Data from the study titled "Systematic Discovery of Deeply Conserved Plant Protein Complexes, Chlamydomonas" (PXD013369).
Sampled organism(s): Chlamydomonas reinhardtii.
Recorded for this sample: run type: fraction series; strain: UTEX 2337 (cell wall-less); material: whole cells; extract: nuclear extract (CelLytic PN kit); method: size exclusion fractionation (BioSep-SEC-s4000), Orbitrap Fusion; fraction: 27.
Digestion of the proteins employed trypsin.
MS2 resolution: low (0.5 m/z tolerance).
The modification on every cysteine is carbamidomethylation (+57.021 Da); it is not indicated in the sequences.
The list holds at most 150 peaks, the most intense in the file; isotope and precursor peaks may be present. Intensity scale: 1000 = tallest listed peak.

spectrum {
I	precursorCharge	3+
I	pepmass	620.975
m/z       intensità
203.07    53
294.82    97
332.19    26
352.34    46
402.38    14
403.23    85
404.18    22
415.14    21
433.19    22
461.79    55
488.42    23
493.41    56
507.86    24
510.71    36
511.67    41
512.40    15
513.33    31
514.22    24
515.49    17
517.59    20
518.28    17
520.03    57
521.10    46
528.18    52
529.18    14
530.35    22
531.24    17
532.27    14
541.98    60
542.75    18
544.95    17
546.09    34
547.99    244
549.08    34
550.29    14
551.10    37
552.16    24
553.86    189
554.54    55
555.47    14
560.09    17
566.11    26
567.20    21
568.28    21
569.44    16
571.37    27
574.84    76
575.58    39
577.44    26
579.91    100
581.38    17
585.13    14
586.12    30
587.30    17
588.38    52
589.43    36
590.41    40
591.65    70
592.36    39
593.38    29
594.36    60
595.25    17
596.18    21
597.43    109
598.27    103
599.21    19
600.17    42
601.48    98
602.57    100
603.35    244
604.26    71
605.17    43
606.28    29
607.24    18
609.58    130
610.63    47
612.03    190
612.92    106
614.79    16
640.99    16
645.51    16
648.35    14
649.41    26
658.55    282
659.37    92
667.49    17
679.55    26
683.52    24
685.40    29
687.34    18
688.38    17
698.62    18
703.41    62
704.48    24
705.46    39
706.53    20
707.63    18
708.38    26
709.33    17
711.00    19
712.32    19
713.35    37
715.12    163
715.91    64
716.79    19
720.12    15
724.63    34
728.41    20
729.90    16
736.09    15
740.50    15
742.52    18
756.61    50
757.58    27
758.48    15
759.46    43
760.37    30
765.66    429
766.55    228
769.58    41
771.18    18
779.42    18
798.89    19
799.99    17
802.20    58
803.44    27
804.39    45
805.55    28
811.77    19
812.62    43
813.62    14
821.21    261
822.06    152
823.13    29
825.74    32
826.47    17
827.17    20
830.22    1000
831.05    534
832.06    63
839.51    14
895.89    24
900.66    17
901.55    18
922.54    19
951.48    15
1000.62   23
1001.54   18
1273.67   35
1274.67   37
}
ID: AMETLNYHVVN(+0.98)GKPMR [confident, 99%]
Modifications: deamidation on N11
Formula: C80H129N23O24S2
Bond coverage: 9 of 15
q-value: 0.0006
Precursor neutral mass: 1859.903 Da
Order not shown by the fragments: Y7-V10, G12-K13, P14-R16
Identified fragments: 203.07 (b2), 294.82 (y5(2+)), 332.19 (b3), 403.23 (y3), 404.18 (y3 13C), 433.19 (b4), 553.86 (y14(3+)), 579.91 (b10(2+)), 588.38 (y5), 597.43 (y15(3+)), 601.48 (y10(2+)), 658.55 (y11(2+)), 703.41 (y6), 704.48 (y6 13C), 715.12 (y12(2+)), 765.66 (y13(2+)), 821.21 (y14-H2O(2+)), 830.22 (y14(2+)), 1273.67 (b11)